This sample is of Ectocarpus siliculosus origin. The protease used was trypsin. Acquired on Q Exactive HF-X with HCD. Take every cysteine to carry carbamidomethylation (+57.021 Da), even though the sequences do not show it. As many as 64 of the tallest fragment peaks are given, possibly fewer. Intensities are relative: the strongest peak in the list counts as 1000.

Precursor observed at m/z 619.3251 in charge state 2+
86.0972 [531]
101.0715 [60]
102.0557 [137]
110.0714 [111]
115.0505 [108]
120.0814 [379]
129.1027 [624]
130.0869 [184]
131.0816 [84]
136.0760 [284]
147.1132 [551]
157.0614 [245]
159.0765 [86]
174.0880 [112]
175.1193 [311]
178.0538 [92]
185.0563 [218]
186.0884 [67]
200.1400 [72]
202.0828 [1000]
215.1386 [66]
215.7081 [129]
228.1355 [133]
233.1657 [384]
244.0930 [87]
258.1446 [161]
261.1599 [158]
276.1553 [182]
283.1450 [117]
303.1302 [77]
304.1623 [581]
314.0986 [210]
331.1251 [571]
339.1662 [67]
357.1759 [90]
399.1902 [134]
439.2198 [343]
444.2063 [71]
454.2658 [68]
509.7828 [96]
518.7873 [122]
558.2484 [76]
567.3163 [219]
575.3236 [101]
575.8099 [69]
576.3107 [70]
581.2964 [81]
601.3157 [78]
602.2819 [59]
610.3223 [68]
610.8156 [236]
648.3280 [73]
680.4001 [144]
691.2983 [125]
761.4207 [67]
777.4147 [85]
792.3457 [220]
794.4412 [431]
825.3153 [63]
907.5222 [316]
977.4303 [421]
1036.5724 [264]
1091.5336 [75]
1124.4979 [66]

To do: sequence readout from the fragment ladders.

The neutral mass of the precursor (m/z 619.3251, 2+) is 1236.636 Da.

y ladder, starting at 19.018 for water plus a proton, read from the C-terminus:
y1 147.1132: +128.0954 = K
y2 276.1553: +129.0421 = E
y3 439.2198: +163.0645 = Y
y4 567.3163: +128.0965 = K
y5 680.4001: +113.0838 = L/I
y6 794.4412: +114.0411 = N
y7 907.5222: +113.0810 = L/I
y8 1036.5724: +129.0502 = E
The last y ion falls 201.07 short of MH+, which corresponds to possibly N + S (order not shown)

Start at 1.007 (a proton) and follow the b series from the N-terminus:
b2 202.0828: +201.0755 = possibly N + S (order not shown)
b3 331.1251: +129.0423 = E
b4 444.2063: +113.0812 = L/I
b5 558.2484: +114.0421 = N
b 1091.5336: +533.2852 = unidentified residues
From the end of the b ladder to the whole peptide (MH+, less water): 128.10 = K

What the steps support is [201.0755 Da]ELNLKYEK; they leave the rest open. Read L as L or I.

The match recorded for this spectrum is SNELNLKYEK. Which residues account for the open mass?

The gap of 201.0755 is SN, calculated 201.075.
The peptide's calculated mass is 1236.635 Da.

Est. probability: 99%
Annotation:
mz,ion
86.10,imm L/I
102.06,imm E
129.10,y1-H2O
130.09,y1-NH3
136.08,imm Y
147.11,y1
174.09,a2
185.06,b2-NH3
200.14,internal LN-CO
202.08,b2
228.14,internal LN
244.09,internal NE
258.14,y2-H2O
276.16,y2
303.13,a3
314.10,b3-NH3
331.13,b3
339.17,internal NEL-H2O
357.18,internal NEL
439.22,y3
444.21,b4
454.27,y7²⁺
509.78,y8-H2O²⁺
518.79,y8²⁺
558.25,b5
567.32,y4
575.81,y9²⁺
576.31,y9²⁺ M+1
610.32,precursor-H2O²⁺
610.82,precursor-NH3²⁺
680.40,y5
777.41,y6-NH3
794.44,y6
907.52,y7
1036.57,y8
1091.53,b9